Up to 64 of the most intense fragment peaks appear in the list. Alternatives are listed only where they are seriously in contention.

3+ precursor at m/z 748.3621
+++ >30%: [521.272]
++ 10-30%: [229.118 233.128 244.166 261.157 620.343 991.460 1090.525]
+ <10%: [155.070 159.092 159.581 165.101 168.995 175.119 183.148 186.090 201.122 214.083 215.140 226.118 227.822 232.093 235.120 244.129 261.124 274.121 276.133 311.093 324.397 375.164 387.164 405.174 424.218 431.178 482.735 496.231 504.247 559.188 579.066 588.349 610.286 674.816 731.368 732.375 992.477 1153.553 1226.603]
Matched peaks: 261.157 [y2]; 424.218 [y3]; 521.272 [y4]; 620.343 [y5]; 1153.553 [y9]; 232.093 [b2]; 991.460 [b9]; 496.231 [b9^2]; 1090.525 [b10]; 610.286 [b11^2]; 674.816 [b12^2]; 244.129 [y2-17]; 504.247 [y4-17]; 731.368 [y6-17]; 214.083 [b2-18]; 431.178 [b8-17^2]; 201.122 [int(VE-28)]; 229.118 [int(VE)]; 233.128 [int(PY-28)]; 235.120 [int(PH)]; 261.124 [int(PY)]; 276.133 [int(FQ)]; 375.164 [int(PYN)]; 387.164 [int(EFQ-18)]; 405.174 [int(EFQ)]
Proposed sequence: (cam)-SSNNPHSPIVEEFQVPYNK [low, 55%]; alternatively SSNNPH(cam)SPIVEEFQVPYNK [very low, 5%]
Measured neutral mass: 2242.064 Da

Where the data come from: Organism: Homo sapiens. Experimental condition: material: cerebrospinal fluid. Protease used: trypsin. Instrument = Q Exactive. Processing: isotope clusters collapsed and converted to charge 1; other peaks left as measured.